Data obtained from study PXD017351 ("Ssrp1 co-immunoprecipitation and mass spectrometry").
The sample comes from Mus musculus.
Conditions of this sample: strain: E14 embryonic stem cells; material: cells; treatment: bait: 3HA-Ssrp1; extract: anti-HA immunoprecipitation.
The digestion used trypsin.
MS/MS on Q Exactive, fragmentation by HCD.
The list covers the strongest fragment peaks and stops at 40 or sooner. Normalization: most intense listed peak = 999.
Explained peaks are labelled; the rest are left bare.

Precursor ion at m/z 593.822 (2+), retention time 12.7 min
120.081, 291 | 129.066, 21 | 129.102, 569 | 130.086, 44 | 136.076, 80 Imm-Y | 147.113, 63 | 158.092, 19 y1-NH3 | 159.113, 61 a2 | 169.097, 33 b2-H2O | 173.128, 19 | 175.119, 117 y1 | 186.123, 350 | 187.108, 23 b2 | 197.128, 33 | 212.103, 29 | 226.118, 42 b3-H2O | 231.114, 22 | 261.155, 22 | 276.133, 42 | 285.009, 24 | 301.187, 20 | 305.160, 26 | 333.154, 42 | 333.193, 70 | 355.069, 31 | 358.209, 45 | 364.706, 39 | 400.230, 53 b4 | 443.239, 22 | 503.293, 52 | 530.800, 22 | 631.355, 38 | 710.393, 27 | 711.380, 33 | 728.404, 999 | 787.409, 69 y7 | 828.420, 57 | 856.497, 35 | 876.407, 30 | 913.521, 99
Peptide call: SVGRPPGPYTR
Probability: 0.90
Alternatives: nothing close
Elemental formula: C52H83N17O15 | Theoretical neutral mass: 1185.6255 Da | Intensity explained: 13% | Backbone bonds with an ion: 3 of 10 | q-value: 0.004 | Protein match: Metal-response element-binding transcription factor 2 (Mtf2, Q02395) | Location: 401-411